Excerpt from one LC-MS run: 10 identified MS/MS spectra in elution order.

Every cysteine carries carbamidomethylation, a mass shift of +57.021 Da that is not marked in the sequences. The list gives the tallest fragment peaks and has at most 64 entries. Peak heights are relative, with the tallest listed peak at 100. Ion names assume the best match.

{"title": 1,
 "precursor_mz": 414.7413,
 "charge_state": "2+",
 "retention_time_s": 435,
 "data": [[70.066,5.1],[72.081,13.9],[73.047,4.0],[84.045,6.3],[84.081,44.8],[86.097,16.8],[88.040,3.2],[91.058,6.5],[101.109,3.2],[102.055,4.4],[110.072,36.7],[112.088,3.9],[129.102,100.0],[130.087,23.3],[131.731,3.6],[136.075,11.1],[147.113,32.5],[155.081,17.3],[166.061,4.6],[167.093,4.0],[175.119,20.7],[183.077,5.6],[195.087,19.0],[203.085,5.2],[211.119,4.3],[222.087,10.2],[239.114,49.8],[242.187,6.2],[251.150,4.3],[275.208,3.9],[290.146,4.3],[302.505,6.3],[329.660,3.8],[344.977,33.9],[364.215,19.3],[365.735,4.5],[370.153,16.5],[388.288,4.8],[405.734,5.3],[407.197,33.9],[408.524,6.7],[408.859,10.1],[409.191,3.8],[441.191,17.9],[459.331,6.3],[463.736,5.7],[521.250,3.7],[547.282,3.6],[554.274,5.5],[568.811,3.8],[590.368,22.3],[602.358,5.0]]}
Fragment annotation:
  84.08 imm. K-NH3
  86.10 imm. L/I
  101.11 imm. K
  110.07 imm. H
  129.10 y1-H2O
  130.09 y1-NH3
  147.11 y1
  211.12 a2
  239.11 b2
  275.21 y2
  364.22 y6²⁺
  370.15 b3
  388.29 y3
  405.73 parent-H2O²⁺
  441.19 b4
  459.33 y4
  554.27 b5
  590.37 y5
Candidates, best first:
1) THMALKK - 99%

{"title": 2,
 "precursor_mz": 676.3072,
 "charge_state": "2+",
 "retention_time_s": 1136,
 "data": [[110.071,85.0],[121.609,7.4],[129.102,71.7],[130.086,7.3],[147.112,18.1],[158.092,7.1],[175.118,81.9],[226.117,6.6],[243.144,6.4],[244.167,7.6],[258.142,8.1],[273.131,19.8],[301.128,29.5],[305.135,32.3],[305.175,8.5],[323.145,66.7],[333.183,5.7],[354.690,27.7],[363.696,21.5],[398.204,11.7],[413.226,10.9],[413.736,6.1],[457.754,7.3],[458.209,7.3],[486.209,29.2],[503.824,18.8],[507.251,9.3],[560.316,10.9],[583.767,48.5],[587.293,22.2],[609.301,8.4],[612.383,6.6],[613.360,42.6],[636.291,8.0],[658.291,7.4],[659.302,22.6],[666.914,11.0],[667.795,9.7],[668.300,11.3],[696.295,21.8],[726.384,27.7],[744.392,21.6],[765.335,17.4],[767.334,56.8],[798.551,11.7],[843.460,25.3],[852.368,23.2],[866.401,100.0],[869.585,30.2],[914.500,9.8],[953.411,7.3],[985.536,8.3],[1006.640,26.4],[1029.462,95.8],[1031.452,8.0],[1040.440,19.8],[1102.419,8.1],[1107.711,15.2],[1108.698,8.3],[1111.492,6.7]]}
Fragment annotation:
  110.07 imm. H
  158.09 a2
  175.12 y1
  258.14 internal VAS
  301.13 internal HY
  305.14 b3-H2O
  323.15 b3
  486.21 b4
  583.77 y10²⁺
  667.80 parent-NH3²⁺
  668.30 parent-NH3²⁺ iso1
  696.30 y6
  767.33 y7
  866.40 y8
  1029.46 y9
Candidates, best first:
1) NAHYVASTSMDR - 99%

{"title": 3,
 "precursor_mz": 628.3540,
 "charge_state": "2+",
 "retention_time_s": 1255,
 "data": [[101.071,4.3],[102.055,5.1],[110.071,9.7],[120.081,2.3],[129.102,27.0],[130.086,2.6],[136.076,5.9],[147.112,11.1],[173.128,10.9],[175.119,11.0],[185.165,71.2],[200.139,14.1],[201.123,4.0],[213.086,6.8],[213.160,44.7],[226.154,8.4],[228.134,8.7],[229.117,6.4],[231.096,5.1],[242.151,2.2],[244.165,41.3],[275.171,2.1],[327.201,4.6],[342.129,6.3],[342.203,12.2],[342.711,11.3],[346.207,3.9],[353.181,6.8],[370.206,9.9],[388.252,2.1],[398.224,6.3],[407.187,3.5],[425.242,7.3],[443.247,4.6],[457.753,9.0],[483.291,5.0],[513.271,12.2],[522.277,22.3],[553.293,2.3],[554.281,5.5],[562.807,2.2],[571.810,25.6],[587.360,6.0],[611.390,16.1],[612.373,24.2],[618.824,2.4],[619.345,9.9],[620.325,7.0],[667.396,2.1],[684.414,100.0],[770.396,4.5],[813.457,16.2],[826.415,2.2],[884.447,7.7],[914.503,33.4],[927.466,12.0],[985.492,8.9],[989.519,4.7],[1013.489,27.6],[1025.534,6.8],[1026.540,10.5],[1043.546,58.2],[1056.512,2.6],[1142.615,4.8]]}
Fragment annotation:
  102.06 imm. E
  175.12 y1
  185.17 a2
  200.14 internal NL-CO
  201.12 internal VE-CO
  213.09 internal ET-H2O
  213.16 b2
  228.13 internal NL
  229.12 internal VE
  231.10 internal ET
  342.20 b3
  342.71 y6²⁺
  398.22 y7-H2O²⁺
  425.24 b4-H2O
  443.25 b4
  457.75 y8²⁺
  513.27 y9-H2O²⁺
  522.28 y9²⁺
  554.28 b5-H2O
  562.81 y10-H2O²⁺
  571.81 y10²⁺
  587.36 y5
  619.35 parent-H2O²⁺
  684.41 y6
  813.46 y7
  914.50 y8
  1025.53 y9-H2O
  1043.55 y9
  1142.62 y10
Candidates, best first:
1) IVETEPGKNLR - 99%

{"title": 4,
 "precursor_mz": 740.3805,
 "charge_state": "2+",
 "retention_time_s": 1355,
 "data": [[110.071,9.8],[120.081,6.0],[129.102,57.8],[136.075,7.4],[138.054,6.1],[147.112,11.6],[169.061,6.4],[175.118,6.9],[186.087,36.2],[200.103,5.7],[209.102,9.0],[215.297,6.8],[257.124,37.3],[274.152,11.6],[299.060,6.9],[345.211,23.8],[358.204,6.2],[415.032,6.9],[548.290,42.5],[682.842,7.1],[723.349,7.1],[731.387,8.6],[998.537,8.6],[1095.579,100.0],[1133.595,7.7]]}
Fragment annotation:
  129.10 y1-H2O
  147.11 y1
  169.06 b2-NH3
  186.09 b2
  200.10 internal AQ
  257.12 b3
  358.20 y3
  548.29 y10²⁺
  998.54 y9
  1095.58 y10
Candidates, best first:
1) ANAQPPQQISSPNK - 90%

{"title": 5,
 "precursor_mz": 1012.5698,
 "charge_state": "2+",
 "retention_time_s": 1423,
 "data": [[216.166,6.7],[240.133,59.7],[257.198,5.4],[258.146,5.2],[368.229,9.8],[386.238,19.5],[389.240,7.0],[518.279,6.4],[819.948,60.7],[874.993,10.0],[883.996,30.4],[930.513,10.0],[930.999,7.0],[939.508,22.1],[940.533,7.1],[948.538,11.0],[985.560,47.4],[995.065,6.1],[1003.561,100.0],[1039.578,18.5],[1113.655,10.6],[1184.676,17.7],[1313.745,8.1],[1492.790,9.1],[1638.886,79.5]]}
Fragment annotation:
  240.13 b2-H2O
  257.20 internal KK
  258.15 b2
  368.23 b3-H2O
  386.24 b3
  389.24 y3
  518.28 y4
  819.95 y14²⁺
  874.99 b15²⁺
  884.00 y15²⁺
  930.51 b16-H2O²⁺
  931.00 b16-NH3²⁺
  939.51 b16²⁺
  985.56 y8
  1003.56 parent-H2O²⁺
  1039.58 b9
  1113.66 y9
  1184.68 y10
  1313.75 y11
  1638.89 y14
Candidates, best first:
1) EKKPVEEAKPLEKELEK - 99%

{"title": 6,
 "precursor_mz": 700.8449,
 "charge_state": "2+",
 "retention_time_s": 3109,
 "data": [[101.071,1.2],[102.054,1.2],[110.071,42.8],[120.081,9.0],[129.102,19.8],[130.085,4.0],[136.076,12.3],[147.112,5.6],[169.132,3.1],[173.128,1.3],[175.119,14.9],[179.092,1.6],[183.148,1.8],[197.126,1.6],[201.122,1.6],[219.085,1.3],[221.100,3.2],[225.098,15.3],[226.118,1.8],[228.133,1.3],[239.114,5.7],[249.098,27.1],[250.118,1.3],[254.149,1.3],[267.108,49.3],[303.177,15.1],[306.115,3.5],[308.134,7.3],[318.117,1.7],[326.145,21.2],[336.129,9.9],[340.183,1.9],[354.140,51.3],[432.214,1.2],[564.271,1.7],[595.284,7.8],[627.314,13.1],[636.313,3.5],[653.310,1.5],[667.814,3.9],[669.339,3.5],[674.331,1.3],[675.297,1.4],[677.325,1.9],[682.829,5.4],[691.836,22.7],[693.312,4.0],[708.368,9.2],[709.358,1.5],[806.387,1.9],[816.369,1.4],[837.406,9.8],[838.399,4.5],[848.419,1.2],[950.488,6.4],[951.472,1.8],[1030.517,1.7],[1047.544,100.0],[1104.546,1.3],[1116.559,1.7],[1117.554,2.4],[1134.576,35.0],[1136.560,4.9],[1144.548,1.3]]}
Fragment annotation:
  101.07 imm. Q
  102.05 a1
  110.07 imm. H
  136.08 imm. Y
  175.12 y1
  225.10 internal HS
  239.11 a2
  249.10 b2-H2O
  267.11 b2
  303.18 y2
  326.15 a3
  336.13 b3-H2O
  340.18 internal PIE
  354.14 b3
  432.21 y3
  564.27 b5
  595.28 y4
  627.31 y10-H2O²⁺
  636.31 y10²⁺
  675.30 b6-H2O
  691.84 parent-H2O²⁺
  693.31 b6
  708.37 y5
  837.41 y6
  950.49 y7
  1030.52 y8-NH3
  1047.54 y8
  1116.56 y9-H2O
  1117.55 y9-NH3
  1134.58 y9
Candidates, best first:
1) (+42.01)-SHSPIEIYEQR - 99%

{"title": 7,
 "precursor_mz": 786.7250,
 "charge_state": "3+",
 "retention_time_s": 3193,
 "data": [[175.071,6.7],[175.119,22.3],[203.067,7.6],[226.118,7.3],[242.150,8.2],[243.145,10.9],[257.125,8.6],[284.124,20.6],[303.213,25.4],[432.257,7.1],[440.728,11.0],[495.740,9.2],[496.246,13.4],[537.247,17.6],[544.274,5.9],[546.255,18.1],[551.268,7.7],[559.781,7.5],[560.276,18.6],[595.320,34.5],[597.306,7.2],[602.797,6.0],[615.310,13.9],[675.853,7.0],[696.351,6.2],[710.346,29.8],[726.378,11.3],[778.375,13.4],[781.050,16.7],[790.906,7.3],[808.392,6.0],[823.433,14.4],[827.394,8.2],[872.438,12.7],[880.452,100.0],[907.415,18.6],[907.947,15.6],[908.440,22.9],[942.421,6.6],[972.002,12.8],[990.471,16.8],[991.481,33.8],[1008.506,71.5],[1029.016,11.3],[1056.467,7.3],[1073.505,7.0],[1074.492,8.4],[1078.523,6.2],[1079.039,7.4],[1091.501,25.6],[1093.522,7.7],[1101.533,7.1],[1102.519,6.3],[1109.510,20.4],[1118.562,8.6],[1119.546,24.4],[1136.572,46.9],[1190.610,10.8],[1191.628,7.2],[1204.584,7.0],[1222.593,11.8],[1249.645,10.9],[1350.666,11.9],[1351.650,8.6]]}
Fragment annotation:
  175.07 a2
  175.12 y1
  203.07 b2
  242.15 internal LQ
  243.15 internal NK
  257.13 internal QQ
  284.12 b3-H2O
  303.21 y2
  432.26 y3
  440.73 y7²⁺
  496.25 y8-NH3²⁺
  544.27 b5
  546.26 b10-H2O²⁺
  559.78 y9-H2O²⁺
  560.28 y9-NH3²⁺
  595.32 y4
  597.31 b6-H2O
  602.80 b11-H2O²⁺
  615.31 b6
  675.85 y11²⁺
  710.35 y5
  726.38 y12²⁺
  778.38 b7
  781.05 parent-NH3³⁺
  790.91 y13²⁺
  823.43 y6
  872.44 y14²⁺
  880.45 y7
  907.42 b8
  907.95 y15²⁺
  972.00 y16²⁺
  991.48 y8-NH3
  1008.51 y8
  1029.02 y17²⁺
  1091.50 b10-H2O
  1109.51 b10
  1118.56 y9-H2O
  1119.55 y9-NH3
  1136.57 y9
  1204.58 b11-H2O
  1222.59 b11
  1249.65 y10
  1350.67 b12
Candidates, best first:
1) DSVNKAYETTLQQGLDYEKR - 99%

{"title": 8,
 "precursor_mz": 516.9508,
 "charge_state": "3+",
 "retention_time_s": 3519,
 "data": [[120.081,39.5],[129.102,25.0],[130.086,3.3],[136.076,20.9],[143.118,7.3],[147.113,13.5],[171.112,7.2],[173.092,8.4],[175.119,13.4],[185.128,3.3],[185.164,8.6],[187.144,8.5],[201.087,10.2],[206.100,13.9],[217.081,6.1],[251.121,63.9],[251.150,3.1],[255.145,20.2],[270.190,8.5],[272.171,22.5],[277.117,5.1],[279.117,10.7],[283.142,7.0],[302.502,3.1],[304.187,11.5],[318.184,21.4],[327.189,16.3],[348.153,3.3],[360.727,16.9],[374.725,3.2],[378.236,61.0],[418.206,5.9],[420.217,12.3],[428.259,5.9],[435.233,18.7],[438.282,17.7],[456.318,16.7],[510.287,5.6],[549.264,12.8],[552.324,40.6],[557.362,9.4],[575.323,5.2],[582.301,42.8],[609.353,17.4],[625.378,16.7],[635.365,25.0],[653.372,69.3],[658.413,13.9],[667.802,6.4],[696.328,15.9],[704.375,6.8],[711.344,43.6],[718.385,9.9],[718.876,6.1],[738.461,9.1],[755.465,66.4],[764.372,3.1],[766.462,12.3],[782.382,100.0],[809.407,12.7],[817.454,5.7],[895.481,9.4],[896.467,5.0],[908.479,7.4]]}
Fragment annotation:
  120.08 imm. F
  143.12 a2
  171.11 b2
  175.12 y1
  420.22 y4
  510.29 y9-NH3²⁺
  549.26 y5
  696.33 y6
  718.39 y13²⁺
  809.41 y7
  908.48 y8
Candidates, best first:
1) LGLNDKVLFESTGR - 90%

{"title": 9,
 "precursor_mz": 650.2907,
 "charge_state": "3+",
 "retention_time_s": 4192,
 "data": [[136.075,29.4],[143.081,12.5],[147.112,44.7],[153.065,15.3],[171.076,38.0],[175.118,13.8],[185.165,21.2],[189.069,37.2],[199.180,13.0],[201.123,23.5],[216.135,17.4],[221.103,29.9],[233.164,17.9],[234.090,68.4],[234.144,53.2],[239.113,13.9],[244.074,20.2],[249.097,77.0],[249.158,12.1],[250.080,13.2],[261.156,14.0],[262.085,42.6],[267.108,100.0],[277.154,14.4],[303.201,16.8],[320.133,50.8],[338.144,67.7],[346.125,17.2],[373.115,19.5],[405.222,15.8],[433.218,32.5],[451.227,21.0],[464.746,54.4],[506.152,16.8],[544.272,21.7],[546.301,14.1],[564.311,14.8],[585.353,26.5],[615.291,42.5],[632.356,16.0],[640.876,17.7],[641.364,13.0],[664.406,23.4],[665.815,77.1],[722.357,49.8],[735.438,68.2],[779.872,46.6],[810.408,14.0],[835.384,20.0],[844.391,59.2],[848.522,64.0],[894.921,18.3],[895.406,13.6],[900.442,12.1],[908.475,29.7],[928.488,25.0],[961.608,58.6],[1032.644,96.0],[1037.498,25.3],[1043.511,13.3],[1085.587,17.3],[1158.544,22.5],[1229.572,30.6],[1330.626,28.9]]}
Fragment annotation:
  136.08 imm. Y
  147.11 y1
  216.14 y2-H2O
  234.09 a2
  234.14 y2
  244.07 b2-H2O
  262.09 b2
  346.13 internal TED
  373.12 b3-H2O
  464.75 y7²⁺
  506.15 b4
  544.27 y4
  615.29 y10²⁺
  665.82 y11²⁺
  722.36 y12²⁺
  779.87 y13²⁺
  835.38 y14-H2O²⁺
  844.39 y14²⁺
  894.92 y15²⁺
  928.49 y7
  1043.51 y8
  1158.54 y9
  1229.57 y10
  1330.63 y11
Candidates, best first:
1) CTEDLTADDLRDYFSK - 99%
Likely interfering peptide: EHALLAFTLGVK [z=2] - b2 267.11, y3 303.20, b3 338.14, b4 451.23, b5 564.31, y7 735.44, y8 848.52, y9 961.61, y10 1032.64

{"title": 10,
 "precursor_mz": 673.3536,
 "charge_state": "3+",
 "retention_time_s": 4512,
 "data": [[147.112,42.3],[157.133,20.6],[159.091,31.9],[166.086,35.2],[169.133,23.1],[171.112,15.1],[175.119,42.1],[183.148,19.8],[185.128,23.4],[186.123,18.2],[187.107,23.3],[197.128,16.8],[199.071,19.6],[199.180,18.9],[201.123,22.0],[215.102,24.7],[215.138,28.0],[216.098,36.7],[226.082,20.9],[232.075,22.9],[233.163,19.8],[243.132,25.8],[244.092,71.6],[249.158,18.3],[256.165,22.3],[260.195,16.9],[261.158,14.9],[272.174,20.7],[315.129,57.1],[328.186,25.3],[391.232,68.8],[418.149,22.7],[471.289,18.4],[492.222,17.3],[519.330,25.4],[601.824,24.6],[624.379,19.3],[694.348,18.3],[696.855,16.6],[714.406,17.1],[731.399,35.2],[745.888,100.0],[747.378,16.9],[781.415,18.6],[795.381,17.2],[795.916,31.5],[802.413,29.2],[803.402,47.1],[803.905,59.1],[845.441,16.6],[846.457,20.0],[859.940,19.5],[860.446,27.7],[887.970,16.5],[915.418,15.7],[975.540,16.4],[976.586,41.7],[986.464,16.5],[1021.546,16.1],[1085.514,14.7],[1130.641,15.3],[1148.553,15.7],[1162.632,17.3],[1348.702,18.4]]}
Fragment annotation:
  147.11 y1
  216.10 a2
  226.08 b2-H2O
  244.09 b2
  315.13 b3
  391.23 y3
  519.33 y4
  731.40 y13²⁺
  795.92 y14²⁺
  887.97 y16²⁺
  1162.63 y10
  1348.70 y12
Candidates, best first:
1) NEAIELGESTNDLLKPFK - 99%

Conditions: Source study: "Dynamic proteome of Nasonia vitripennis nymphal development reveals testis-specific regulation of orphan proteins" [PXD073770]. The sample comes from Nasonia vitripennis. The protease here was trypsin. Acquired on Q Exactive HF.